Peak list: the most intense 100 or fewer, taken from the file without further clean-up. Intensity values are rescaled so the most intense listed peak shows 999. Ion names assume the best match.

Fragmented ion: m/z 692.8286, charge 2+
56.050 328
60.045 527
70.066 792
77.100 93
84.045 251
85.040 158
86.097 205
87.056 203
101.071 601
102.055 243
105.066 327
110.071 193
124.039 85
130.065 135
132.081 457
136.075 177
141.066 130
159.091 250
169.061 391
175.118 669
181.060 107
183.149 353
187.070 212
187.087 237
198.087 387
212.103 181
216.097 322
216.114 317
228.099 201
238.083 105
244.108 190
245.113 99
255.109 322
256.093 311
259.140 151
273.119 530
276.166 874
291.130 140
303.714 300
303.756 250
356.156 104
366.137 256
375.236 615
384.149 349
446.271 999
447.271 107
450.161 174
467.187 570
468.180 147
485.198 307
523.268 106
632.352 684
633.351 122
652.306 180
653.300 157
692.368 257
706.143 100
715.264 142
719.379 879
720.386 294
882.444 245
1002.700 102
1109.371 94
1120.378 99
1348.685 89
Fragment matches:
- immonium S, 60.045
- immonium E-H2O, 84.045
- immonium Q, 101.071
- a1, 102.055
- immonium Y, 136.075
- immonium W, 159.091
- b2-H2O, 169.061
- y1, 175.118
- b2, 187.070
- SQ-H2O internal, 198.087
- SQ internal, 216.097
- GSQ-H2O internal, 255.109
- b3-H2O, 256.093
- y2-NH3, 259.140
- GSQ internal, 273.119
- y2, 276.166
- y3, 375.236
- b4-H2O, 384.149
- y4, 446.271
- y4 isotope, 447.271
- b5-H2O, 485.198
- y5, 632.352
- y5 isotope, 633.351
- y6, 719.379
- y6 isotope, 720.386
- y7, 882.444
Sequences that fit:
  EGSQTYSWAVTR (0.99)
Molecular formula: C60H89N17O21
Theoretical neutral mass: 1383.6419 Da
Error: +0.5 ppm
Cleavages seen: 8 of 11
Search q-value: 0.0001

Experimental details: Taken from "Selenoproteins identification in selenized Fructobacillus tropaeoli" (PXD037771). The sample material stems from Fructobacillus tropaeoli. Conditions of this sample: strain: CRL 2034; material: cell-free extract; medium: MRSf; time: 24 h growth; extract: size-exclusion chromatography selenium peak fraction, trypsin digest. The sample was digested using trypsin. Instrument = Q Exactive HF; fragmentation = HCD.